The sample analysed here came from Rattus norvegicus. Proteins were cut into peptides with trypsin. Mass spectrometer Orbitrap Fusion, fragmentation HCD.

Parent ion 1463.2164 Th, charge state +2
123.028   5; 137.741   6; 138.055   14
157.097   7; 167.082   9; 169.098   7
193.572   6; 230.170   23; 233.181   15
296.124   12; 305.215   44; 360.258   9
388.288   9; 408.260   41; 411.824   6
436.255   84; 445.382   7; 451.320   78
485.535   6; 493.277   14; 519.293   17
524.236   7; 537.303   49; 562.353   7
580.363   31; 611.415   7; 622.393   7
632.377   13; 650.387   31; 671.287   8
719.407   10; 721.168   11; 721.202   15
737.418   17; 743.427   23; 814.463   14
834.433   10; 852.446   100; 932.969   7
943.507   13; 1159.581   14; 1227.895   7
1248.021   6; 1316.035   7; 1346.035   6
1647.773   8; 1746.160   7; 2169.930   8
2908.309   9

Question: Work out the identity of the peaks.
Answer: 451.32 [y1 +K[TMTpro]]; 580.36 [y2 +E]; 743.43 [y3 +Y]; 814.46 [y4 +A]; 943.51 [y5 +E]; 1159.58 [y7 +SE]; 1647.77 [y11]; 436.26 [b1 +[TMTpro]-M]; 537.30 [b2 +T]; 650.39 [b3 +L]; 737.42 [b4 +S]; 852.45 [b5 +D]; 562.35 [y2-H2O]; 519.29 [b2-H2O]; 632.38 [b3-H2O]; 719.41 [b4-H2O]; 834.43 [b5-H2O]; 408.26 [a1]; 622.39 [a3]; 671.29 [int PSELDE]; 305.22 [intact tag]

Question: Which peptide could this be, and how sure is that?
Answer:
  [TMTpro]-MTLSDPSELDELMSEEAYEK[TMTpro], probability 99%

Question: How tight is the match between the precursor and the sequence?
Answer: Theory gives m/z 1463.2157; the error is then +0.5 ppm.